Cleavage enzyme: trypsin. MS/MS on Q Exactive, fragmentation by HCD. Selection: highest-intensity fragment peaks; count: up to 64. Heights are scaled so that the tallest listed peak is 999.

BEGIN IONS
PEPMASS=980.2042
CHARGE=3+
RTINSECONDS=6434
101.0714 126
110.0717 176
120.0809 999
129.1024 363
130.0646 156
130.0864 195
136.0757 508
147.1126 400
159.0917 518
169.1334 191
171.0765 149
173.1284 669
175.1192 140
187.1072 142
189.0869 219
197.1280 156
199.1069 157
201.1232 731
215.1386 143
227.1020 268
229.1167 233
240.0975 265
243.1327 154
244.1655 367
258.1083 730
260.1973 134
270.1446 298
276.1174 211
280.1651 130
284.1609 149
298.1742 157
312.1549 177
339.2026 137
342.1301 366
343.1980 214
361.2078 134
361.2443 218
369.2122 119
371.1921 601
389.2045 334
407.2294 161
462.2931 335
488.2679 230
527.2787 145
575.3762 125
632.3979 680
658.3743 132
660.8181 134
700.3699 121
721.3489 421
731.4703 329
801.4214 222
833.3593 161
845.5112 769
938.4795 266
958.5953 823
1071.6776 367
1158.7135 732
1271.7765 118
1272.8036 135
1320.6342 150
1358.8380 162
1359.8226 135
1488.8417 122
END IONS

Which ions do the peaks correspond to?
m/z 147.11: y1+
m/z 260.20: y2+
m/z 361.24: y3+
m/z 462.29: y4+
m/z 575.38: y5+
m/z 632.40: y6+
m/z 731.47: y7+
m/z 845.51: y8+
m/z 958.60: y9+
m/z 1071.68: y10+
m/z 1158.71: y11+
m/z 1358.84: y13+
m/z 189.09: b2+
m/z 276.12: b3+
m/z 389.20: b4+
m/z 488.27: b5+
m/z 658.37: b7+
m/z 129.10: y1-H2O+
m/z 130.09: y1-NH3+
m/z 171.08: b2-H2O+
m/z 258.11: b3-H2O+
m/z 371.19: b4-H2O+
m/z 527.28: b6-H2O+
m/z 1320.63: b13-H2O+
m/z 361.21: a4+
m/z 173.13: int SI-CO
m/z 197.13: int LT-H2O
m/z 201.12: int SI
m/z 215.14: int LT
m/z 243.13: int LE
m/z 136.08: imm Y

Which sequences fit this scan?
STSIVGLTDEYTALESLSLINVGLTTLK (99%)

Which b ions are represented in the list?
b2, b3, b4, b5 and b7.

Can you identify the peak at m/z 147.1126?
That's y1+ at m/z 147.1126, in other words the last residue (K), charge 1+.

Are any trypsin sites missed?
The peptide contains none.